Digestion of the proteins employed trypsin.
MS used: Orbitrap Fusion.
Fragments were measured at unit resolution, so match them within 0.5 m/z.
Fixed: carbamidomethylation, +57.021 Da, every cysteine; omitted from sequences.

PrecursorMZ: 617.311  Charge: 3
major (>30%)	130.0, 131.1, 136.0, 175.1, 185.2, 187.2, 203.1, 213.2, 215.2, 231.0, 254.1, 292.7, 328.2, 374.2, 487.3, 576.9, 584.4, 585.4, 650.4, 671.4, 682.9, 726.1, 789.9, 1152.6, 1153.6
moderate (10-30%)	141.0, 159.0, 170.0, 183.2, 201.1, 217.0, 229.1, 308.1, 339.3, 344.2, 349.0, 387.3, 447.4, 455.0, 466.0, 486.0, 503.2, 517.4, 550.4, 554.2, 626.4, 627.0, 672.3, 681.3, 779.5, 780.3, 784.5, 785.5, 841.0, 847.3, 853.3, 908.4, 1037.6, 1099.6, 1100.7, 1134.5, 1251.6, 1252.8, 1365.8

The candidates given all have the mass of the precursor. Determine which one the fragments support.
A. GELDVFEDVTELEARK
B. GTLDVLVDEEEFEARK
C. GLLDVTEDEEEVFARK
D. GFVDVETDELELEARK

B, namely GTLDVLVDEEEFEARK. b and y ion matches: 4 for A, 17 for B, 5 for C and 3 for D.

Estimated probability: 99%
Matched peaks:
1152.6,y_9
576.9,y_9(2+)
682.9,y_11(2+)
374.2,y_3
254.1,b_3-18
1153.6,y_9+i
650.4,y_5
789.9,y_13(2+)
626.4,y_10(2+)
159.0,b_2
1251.6,y_10
1037.6,y_8
779.5,y_6
1252.8,y_10+i
455.0,y_7(2+)
503.2,y_4
141.0,b_2-18
908.4,y_7
780.3,y_6+i
387.3,b_4